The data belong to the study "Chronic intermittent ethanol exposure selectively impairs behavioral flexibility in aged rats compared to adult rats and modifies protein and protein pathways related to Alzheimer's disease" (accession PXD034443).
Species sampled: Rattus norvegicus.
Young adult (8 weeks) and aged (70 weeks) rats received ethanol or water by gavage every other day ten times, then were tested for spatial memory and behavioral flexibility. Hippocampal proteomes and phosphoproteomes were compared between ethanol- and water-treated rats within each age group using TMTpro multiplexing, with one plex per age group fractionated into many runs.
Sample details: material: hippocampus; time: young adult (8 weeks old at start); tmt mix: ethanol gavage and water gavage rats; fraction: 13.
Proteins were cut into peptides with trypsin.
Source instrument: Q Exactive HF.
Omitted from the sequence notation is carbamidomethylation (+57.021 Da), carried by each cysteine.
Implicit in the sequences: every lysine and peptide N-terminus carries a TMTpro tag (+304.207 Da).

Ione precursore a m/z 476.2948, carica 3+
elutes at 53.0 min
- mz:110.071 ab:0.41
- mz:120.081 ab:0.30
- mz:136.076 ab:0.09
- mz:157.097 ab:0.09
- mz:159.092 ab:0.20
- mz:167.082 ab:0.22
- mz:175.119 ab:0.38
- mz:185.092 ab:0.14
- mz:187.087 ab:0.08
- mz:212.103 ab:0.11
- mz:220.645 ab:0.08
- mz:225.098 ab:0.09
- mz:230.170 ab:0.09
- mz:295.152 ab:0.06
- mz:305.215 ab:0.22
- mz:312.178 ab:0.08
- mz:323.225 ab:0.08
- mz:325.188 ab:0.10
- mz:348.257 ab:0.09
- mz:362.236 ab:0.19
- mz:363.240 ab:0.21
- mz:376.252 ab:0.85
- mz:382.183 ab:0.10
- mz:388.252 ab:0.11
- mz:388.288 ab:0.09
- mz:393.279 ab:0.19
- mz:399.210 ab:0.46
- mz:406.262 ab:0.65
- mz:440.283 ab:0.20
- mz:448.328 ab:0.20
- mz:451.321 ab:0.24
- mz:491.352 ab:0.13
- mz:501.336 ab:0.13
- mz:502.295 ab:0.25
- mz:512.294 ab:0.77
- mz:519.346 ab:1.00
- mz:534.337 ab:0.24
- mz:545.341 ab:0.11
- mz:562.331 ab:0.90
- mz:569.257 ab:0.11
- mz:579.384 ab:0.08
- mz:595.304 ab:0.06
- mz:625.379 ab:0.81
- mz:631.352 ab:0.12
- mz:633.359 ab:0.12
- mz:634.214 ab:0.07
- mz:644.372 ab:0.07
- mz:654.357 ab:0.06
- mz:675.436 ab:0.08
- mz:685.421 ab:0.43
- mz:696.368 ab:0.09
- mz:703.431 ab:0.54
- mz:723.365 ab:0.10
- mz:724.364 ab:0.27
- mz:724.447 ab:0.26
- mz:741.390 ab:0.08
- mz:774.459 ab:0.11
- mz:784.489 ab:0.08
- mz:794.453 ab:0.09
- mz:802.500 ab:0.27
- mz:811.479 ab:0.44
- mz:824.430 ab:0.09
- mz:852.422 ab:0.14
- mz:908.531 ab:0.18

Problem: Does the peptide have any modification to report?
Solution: No, none to report.

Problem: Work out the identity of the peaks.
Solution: 175.119: y1; 312.178: y2; 399.210: y3; 512.294: y4; 625.379: y5; 724.447: y6; 811.479: y7; 908.531: y8; 406.262: b1; 519.346: b2; 703.431: b4; 802.500: b5; 295.152: y2-NH3; 382.183: y3-NH3; 794.453: y7-NH3; 501.336: b2-H2O; 685.421: b4-H2O; 784.489: b5-H2O; 491.352: a2; 675.436: a4; 157.097: int(PS-CO); 167.082: int(PS-H2O); 185.092: int(PS); 225.098: int(SH); 110.071: Imm-H; 305.215: cleaved tag

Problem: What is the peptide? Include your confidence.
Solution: TIPSVIISHR - 0.99

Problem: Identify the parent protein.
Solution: Transformation/transcription domain-associated protein (Trrap, A0ABK0M266), residues 998 to 1007 (not unique: other genes encoding it, 1).

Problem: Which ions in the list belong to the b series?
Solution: b1, b2, b4 and b5.

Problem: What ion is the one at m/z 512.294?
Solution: The identity of the m/z 512.294 peak is y4: the last 4 residues (ISHR), charge 1+.